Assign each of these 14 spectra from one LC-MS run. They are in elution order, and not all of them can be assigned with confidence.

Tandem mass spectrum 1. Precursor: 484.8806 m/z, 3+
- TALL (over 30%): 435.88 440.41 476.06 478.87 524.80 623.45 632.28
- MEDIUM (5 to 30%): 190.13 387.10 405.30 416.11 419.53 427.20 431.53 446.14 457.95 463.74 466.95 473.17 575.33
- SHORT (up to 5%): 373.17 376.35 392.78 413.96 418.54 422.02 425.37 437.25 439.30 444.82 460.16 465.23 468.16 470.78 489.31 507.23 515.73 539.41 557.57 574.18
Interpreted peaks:
ion	m/z
y3 +PTR	373.17
y4 +S	460.16
y8^2	489.31
y9^2 +A	524.80
y10^2 +T	575.33
y11^2 +N	632.28
b1 +[Acetyl]-M[Oxidation]	190.13
b3 +NT	405.30
y5-H2O	539.41
b4 or y9-H3PO4^2	476.06
precursor-H2O^3	478.87
Sequences that fit:
* [Acetyl]-M[Oxidation]NTAPS[Phospho]RPSPTR - 65%
* [Acetyl]-M[Oxidation]NTAPSRPS[Phospho]PTR - 35%

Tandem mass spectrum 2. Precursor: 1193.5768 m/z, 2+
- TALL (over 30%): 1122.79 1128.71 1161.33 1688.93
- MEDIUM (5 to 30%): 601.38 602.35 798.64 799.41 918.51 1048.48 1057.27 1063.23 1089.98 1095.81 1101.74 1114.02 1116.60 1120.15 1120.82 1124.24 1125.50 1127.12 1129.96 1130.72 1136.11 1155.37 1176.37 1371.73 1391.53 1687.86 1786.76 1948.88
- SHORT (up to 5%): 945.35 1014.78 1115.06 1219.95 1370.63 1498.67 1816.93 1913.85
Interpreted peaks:
ion	m/z
y3 +PQK[TMT6plex]	601.38
y6 +STE	918.51
y14	1816.93
y15 +P	1913.85
b9-H3PO4	1128.71
b11-H3PO4	1370.63
b14-H3PO4	1687.86
y3 M+1	602.35
Sequences that fit:
* [TMT6plex]-SRPTSEGS[Phospho]DIESTEPQK[TMT6plex] - 25%
* [TMT6plex]-SRPTS[Phospho]EGSDIESTEPQK[TMT6plex] - 25%
* [TMT6plex]-S[Phospho]RPTSEGSDIESTEPQK[TMT6plex] - 15%
* [TMT6plex]-SRPT[Phospho]SEGSDIESTEPQK[TMT6plex] - 10%
* another sequence or form - 25%

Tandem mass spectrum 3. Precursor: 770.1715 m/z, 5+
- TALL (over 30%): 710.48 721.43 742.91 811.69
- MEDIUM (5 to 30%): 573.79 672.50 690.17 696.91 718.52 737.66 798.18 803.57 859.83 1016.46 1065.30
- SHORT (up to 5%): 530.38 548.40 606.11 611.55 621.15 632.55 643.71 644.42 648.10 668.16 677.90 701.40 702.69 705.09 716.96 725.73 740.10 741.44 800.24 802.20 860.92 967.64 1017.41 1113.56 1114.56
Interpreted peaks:
ion	m/z
y3 +PGK[TMT6plex]	530.38
y13^2	803.57
y18^2	1065.30
y18^3	710.48
y19^2 +P	1113.56
y19^3	742.91
b9^2	548.40
b11^2 +PA	632.55
b13^2 +DG	718.52
b15^2 +AD	811.69
b16^2 +P	859.83
Sequences that fit:
* [TMT6plex]-ASASRPQPAPADGADPPPAEEPEARPDGEGS[Phospho]PGK[TMT6plex] - 90%
Error: -1.4 ppm
Explained intensity: 63%
Bonds covered: 7 of 33

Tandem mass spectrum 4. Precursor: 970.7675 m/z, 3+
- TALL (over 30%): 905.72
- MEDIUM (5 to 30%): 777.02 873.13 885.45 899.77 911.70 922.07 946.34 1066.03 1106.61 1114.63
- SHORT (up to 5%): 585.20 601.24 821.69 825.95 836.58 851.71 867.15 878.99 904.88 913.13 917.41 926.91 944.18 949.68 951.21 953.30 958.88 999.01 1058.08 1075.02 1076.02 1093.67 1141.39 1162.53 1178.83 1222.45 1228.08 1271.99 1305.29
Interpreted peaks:
ion	m/z
y5	585.20
y9	1141.39
y13^2	825.95
b3 +[TMT6plex]-QQD	601.24
b7	1093.67
y8-H3PO4	946.34
y18-H3PO4^2	1106.61
b8-H3PO4	1162.53
b12-H3PO4^2	836.58
b14-H3PO4^2	949.68
b16-H3PO4^2	1114.63
Sequences that fit:
* [TMT6plex]-QQDLHLES[Phospho]PQRQPEYS[Phospho]PESPR - 85%
* [TMT6plex]-QQDLHLES[Phospho]PQRQPEYSPES[Phospho]PR - 10%
Error: -4.9 ppm
Explained intensity: 14%
Bonds covered: 5 of 20

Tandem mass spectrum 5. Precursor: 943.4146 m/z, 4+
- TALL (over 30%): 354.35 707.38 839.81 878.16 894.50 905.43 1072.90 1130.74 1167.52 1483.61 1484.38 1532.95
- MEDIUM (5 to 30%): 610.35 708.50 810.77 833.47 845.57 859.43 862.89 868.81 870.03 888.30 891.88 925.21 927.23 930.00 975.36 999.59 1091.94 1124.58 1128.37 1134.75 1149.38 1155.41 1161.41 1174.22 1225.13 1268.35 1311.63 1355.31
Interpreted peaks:
ion	m/z
y5	610.35
y6 +P	707.38
y6^2	354.35
y7 +T[Phospho]	888.30
y8 +S	975.36
y10 +SS	1149.38
b17^2	999.59
b18^2 +F	1072.90
b19^2 +D	1130.74
b20^2 +S	1174.22
b22^2 +TS	1268.35
b23^2 +S	1311.63
b24^2 +S	1355.31
b27^2 +SST[Phospho]	1532.95
y27^2 or b27-H3PO4^2	1483.61
y6 M+1	708.50
Sequences that fit:
* [TMT6plex]-LNSSSSSSSNSSNEREDFDSTSSSSST[Phospho]PPLQPR - 45%
* [TMT6plex]-LNSSSSSSSNSSNEREDFDSTSSSS[Phospho]STPPLQPR - 15%
* [TMT6plex]-LNSSSSSSSNSSNEREDFDSTSSSSS[Phospho]TPPLQPR - 10%
* [TMT6plex]-LNSSSSSSSNSSNEREDFDSTSSS[Phospho]SSTPPLQPR - 10%
* another sequence or form - 20%

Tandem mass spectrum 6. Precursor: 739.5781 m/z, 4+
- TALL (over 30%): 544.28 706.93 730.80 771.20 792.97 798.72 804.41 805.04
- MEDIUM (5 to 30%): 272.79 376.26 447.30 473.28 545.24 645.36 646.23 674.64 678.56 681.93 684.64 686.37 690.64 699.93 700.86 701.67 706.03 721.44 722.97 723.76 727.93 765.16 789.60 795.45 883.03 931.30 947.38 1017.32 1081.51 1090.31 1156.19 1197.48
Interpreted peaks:
ion	m/z
y1 +K[TMT6plex]	376.26
y2 +A	447.30
y3 +P	544.28
y3^2	272.79
y4 +T	645.36
y13^2	804.41
b9^2	674.64
b13^2	883.03
b14^2 +E	947.38
b17^2 +GTQ	1090.31
b18^2 +M	1156.19
y13-H2O^2	795.45
b10-H3PO4^2	690.64
b12-H3PO4^2	798.72
b16-H2O^2	1017.32
b17-H2O^2	1081.51
b19-H2O^2	1197.48
y3 M+1	545.24
y4 M+1	646.23
Sequences that fit:
* [TMT6plex]-RAS[Phospho]WAS[Phospho]ENGETDAEGTQMTPAK[TMT6plex] - 85%
* [TMT6plex]-RASWAS[Phospho]ENGET[Phospho]DAEGTQMTPAK[TMT6plex] - 5%
Error: -3.1 ppm
Explained intensity: 48%
Bonds covered: 8 of 21

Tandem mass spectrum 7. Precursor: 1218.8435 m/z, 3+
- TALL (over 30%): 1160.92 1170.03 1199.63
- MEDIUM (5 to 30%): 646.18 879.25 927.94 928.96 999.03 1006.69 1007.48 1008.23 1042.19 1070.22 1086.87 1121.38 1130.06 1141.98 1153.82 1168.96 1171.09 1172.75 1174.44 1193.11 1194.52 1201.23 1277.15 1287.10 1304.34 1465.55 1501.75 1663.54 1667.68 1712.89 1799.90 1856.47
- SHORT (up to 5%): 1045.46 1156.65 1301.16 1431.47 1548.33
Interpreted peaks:
ion	m/z
y13	1465.55
y15 +TT	1667.68
y23^2	1170.03
b4	646.18
b9	1070.22
b14	1501.75
b18	1799.90
y9-H3PO4	1007.48
y10-H2O	1174.44
y11-NH3	1304.34
y14-H2O	1548.33
y17-H3PO4^2	879.25
y23-H3PO4^2	1121.38
b23-H2O^2	1130.06
b33-H3PO4^2	1663.54
Sequences that fit:
* [TMT6plex]-TDEAPQGAAASSSVAGAVGMTTSGESESDDS[Phospho]EMGR - 30%
* [TMT6plex]-TDEAPQGAAASSSVAGAVGMTTSGESES[Phospho]DDSEMGR - 25%
* [TMT6plex]-TDEAPQGAAASSSVAGAVGMTTS[Phospho]GESESDDSEMGR - 15%
* [TMT6plex]-TDEAPQGAAASSSVAGAVGMTTSGES[Phospho]ESDDSEMGR - 10%
* another sequence or form - 20%

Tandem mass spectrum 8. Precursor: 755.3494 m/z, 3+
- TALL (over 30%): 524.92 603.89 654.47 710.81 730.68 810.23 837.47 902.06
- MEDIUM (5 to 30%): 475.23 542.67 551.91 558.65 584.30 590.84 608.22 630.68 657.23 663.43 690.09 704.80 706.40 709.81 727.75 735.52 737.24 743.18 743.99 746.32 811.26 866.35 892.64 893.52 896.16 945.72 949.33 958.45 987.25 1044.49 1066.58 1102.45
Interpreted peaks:
ion	m/z
y7	810.23
b5	866.35
b7 +TV	1066.58
b10^2 +TGT	663.43
b9-H2O^2	603.89
b10-H2O^2	654.47
b11^2 or b12-H3PO4^2	727.75
y7 M+1	811.26
Sequences that fit:
* [TMT6plex]-S[Phospho]IQDLTVTGTEPGQVS[Phospho]SR - 15%
* [TMT6plex]-S[Phospho]IQDLTVTGTEPGQVSS[Phospho]R - 15%
* [TMT6plex]-S[Phospho]IQDLT[Phospho]VTGTEPGQVSSR - 5%
* [TMT6plex]-S[Phospho]IQDLTVTGT[Phospho]EPGQVSSR - 5%
* another sequence or form - 60%

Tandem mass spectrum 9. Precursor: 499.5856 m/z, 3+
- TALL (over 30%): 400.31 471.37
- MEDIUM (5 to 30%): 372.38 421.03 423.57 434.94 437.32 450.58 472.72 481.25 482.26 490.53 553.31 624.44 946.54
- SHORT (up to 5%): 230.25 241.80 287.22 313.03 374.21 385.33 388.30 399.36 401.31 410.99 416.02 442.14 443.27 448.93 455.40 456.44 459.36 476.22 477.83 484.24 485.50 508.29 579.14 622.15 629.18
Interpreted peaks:
ion	m/z
y4	482.26
y4^2	241.80
y5 +A	553.31
y6 +A	624.44
y8^2 +PV	410.99
b5^2	437.32
b6^2 +A	472.72
b6-H3PO4^2	423.57
b7-H3PO4^2	459.36
Sequences that fit:
* [TMT6plex]-S[Phospho]LS[Phospho]PVAAPPLR - 90%
Error: -3.6 ppm
Explained intensity: 22%
Bonds covered: 4 of 10

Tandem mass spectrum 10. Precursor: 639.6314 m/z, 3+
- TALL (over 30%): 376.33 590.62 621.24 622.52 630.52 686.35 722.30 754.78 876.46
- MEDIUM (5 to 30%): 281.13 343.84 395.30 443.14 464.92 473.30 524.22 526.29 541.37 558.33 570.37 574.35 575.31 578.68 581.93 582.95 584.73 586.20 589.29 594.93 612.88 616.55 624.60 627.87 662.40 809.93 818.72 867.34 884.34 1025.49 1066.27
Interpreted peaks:
ion	m/z
y2 +DF	281.13
b3 +[TMT6plex]-TNL	558.33
b4 +Q	686.35
b7 +PLE	1025.49
b11^2	754.78
b13^2 +QD	876.46
b3-NH3	541.37
b10-H3PO4^2	662.40
b12-H2O^2	809.93
b13-H2O^2	867.34
Sequences that fit:
* [TMT6plex]-TNLQPLES[Phospho]TQSQDF - 50%
* [TMT6plex]-TNLQPLEST[Phospho]QSQDF - 35%
* [TMT6plex]-TNLQPLESTQS[Phospho]QDF - 5%

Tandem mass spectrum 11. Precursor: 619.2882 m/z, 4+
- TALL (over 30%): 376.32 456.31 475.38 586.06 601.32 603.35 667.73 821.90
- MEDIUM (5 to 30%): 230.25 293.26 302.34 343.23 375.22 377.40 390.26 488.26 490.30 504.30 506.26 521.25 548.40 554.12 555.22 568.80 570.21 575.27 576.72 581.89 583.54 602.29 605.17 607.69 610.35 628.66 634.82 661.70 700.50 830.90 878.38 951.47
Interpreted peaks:
ion	m/z
y1 +K[TMT6plex]	376.32
y2 +V	475.38
y3 +Q	603.35
y3^2	302.34
y8^2	581.89
b1 +[TMT6plex]-I	343.23
b2 +I	456.31
b9^2	700.50
y12-H3PO4^2	821.90
b3-H2O	601.32
b8-H3PO4^2	607.69
b12-H3PO4^2	830.90
b14-H3PO4^2	951.47
y1 M+1	377.40
b3-H2O M+1	602.29
Sequences that fit:
* [TMT6plex]-IIYDS[Phospho]DS[Phospho]ESEETLQVK[TMT6plex] - 55%
* [TMT6plex]-IIYDSDSES[Phospho]EET[Phospho]LQVK[TMT6plex] - 10%
* [TMT6plex]-IIYDSDS[Phospho]ES[Phospho]EETLQVK[TMT6plex] - 5%
* another sequence or form - 30%

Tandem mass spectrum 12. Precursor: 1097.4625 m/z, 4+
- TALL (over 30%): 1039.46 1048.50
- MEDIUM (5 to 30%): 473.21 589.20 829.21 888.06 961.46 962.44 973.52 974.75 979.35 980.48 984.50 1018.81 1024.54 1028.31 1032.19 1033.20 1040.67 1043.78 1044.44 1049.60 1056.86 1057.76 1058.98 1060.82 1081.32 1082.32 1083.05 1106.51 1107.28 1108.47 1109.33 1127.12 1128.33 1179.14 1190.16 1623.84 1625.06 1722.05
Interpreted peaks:
ion	m/z
y5^2	473.21
y15^2	1039.46
b3 +[TMT6plex]-EET	589.20
b7	979.35
b8 +E	1108.47
b18^2	1127.12
b29^2	1722.05
y7-H3PO4	1048.50
y16-H3PO4^2	1018.81
y6-H3PO4 or b7-H2O	961.46
y7-H3PO4 M+1	1049.60
b8 M+1	1109.33
Sequences that fit:
* [TMT6plex]-EETPPPVEPEEEEDTEDAGLDDWEAMASDEET[Phospho]EK[TMT6plex] - 70%
* [TMT6plex]-EETPPPVEPEEEEDTEDAGLDDWEAMAS[Phospho]DEETEK[TMT6plex] - 15%
* [TMT6plex]-EETPPPVEPEEEEDT[Phospho]EDAGLDDWEAMASDEETEK[TMT6plex] - 5%

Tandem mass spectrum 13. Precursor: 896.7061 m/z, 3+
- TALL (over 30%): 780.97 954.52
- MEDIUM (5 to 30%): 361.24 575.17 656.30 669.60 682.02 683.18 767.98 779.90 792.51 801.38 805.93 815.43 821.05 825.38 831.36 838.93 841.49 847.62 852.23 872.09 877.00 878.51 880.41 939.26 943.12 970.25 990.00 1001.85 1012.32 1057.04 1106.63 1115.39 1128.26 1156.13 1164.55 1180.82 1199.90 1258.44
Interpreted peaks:
ion	m/z
y3 +ADR	361.24
y5 +DV	575.17
y8 +S[Phospho]DL	970.25
y10 +SA	1128.26
y15^2	838.93
b7	1012.32
b9 +DM	1258.44
b12^2 +GNM	780.97
b19^2	1164.55
b20^2 +A	1199.90
y19-H3PO4^2	990.00
b6-H3PO4	801.38
b13-H2O^2	815.43
b19-H3PO4^2 or b18^2	1115.39
Sequences that fit:
* [TMT6plex]-SQS[Phospho]SSLLDMGNMSAS[Phospho]DLDVADR - 15%
* [TMT6plex]-SQSSS[Phospho]LLDMGNMSAS[Phospho]DLDVADR - 15%
* [TMT6plex]-SQSS[Phospho]SLLDMGNMSAS[Phospho]DLDVADR - 10%
* [TMT6plex]-SQS[Phospho]SSLLDMGNMS[Phospho]ASDLDVADR - 10%
* another sequence or form - 50%

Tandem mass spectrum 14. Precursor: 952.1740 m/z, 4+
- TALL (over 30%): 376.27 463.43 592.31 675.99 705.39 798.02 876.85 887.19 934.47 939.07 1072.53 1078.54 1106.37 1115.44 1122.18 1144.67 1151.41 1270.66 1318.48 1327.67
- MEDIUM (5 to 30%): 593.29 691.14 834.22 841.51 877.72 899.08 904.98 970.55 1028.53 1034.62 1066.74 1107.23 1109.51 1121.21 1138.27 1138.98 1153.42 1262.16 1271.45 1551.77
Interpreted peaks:
ion	m/z
y1 +K[TMT6plex]	376.27
y2 +S	463.43
y3 +E	592.31
y4 +I	705.39
y5 +E	834.22
y8 +GDF	1153.42
y18^2	1106.37
b9^2	675.99
b11^2 +DE	798.02
b14^2 +GTD	934.47
b17^2 +MNE	1121.21
b20^2 +GQL	1270.66
b8-H3PO4	1151.41
b17-H3PO4^2	1072.53
y3 M+1	593.29
Sequences that fit:
* [TMT6plex]-VNES[Phospho]TES[Phospho]LTDEGTDMNEGQLLGDFEIESK[TMT6plex] - 35%
* [TMT6plex]-VNEST[Phospho]ES[Phospho]LTDEGTDMNEGQLLGDFEIESK[TMT6plex] - 15%
* [TMT6plex]-VNES[Phospho]T[Phospho]ESLTDEGTDMNEGQLLGDFEIESK[TMT6plex] - 15%
* [TMT6plex]-VNES[Phospho]TESLT[Phospho]DEGTDMNEGQLLGDFEIESK[TMT6plex] - 10%
* another sequence or form - 25%

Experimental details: Organism of origin: Homo sapiens. Sample conditions: strain: HEK293T; material: cells; extract: phosphopeptide enrichment (Fe-NTA); fraction: 3. Digestion of the proteins employed trypsin. Instrument: Orbitrap Fusion Lumos; fragmentation: CID. Low-resolution MS/MS; allow 0.5 m/z on fragment masses.